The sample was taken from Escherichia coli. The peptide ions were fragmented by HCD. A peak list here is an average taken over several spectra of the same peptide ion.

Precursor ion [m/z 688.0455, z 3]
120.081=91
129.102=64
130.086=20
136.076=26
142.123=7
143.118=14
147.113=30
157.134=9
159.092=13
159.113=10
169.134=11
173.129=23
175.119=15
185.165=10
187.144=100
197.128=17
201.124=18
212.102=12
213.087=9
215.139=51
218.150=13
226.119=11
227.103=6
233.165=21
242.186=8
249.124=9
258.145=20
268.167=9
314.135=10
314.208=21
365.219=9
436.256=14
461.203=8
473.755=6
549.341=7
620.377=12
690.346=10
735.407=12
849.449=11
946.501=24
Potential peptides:
1. TIVIKPSEFTPNN(+0.98)AIAFAK | 0.90
2. TIVIKPSEFTPN(+0.98)NAIAFAK | 0.05
PTMs: deamidation on N13; Formula: C96H152N22O28; Monoisotopic mass: 2061.1146 Da; Intensity explained: 72%; Protein: Lactaldehyde dehydrogenase (aldA, P25553); Residues: 172-190; Residues the ladder does not order: T1-I2, I4-T10
Annotated peaks under the best match: 187.14: a2, 120.08: imm. F, 129.10: y1-H2O, 215.14: b2, 147.11: y1, 946.50: y9, 314.21: b3, 130.09: y1-NH3, 201.12: y2-NH3, 197.13: b2-H2O, 436.26: y4, 218.15: y2, 620.38: y6, 735.41: y7, 212.10: int PN, 849.45: y8, 314.14: int PSE, 365.22: y3, 249.12: int FT, 461.20: int PSEF, 242.19: int IK, 549.34: y5, 473.76: y9²⁺